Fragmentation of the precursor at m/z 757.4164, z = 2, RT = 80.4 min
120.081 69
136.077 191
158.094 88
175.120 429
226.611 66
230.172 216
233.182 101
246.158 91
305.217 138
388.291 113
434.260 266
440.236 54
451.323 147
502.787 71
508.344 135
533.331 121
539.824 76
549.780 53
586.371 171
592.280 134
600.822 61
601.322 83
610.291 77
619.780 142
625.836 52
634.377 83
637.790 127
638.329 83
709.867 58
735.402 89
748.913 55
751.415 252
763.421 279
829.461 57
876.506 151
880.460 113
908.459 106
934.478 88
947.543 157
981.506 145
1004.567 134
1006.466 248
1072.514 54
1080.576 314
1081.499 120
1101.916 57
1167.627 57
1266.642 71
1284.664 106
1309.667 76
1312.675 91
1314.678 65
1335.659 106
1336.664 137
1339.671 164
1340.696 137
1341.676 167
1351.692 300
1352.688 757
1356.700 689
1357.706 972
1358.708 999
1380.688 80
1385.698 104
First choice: [+304.2071]-EVTELAGYTAR, secure, 99%
Modified residues: a TMTpro tag on the N-terminus
Chemical formula: C60[13C]7H109N15[15N]2O22
Calculated mass: 1512.8109 Da
Precursor error: +4.9 ppm
Matched intensity: 28%
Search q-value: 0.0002
From protein: ATP-binding cassette sub-family D member 1 (Abcd1, P48410)
Residues: 408-418
Organism: Mus musculus
Neutral mass: 1512.818 Da
What each peak is: y(1) = 175.120; y(10) = 1080.576; b(4) = 763.421; b(1) = 434.260; y(7) = 751.415; imm. Y = 136.077; b(6) = 947.543; b(5) = 876.506; y(9) = 981.506; intact tag = 305.217; b(7) = 1004.567; b(2) = 533.331; y(8) = 880.460; y(2) = 246.158; y(1)-17 = 158.094; y(6) = 638.329; b(3) = 634.377; b(8) = 1167.627

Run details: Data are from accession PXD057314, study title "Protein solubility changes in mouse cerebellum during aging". This sample is of Mus musculus origin. Conditions of this sample: run type: fraction series; material: cerebellum; fraction: 54. The peptides come from proteins digested with trypsin. Spectra from Orbitrap Exploris 480, fragmentation method HCD.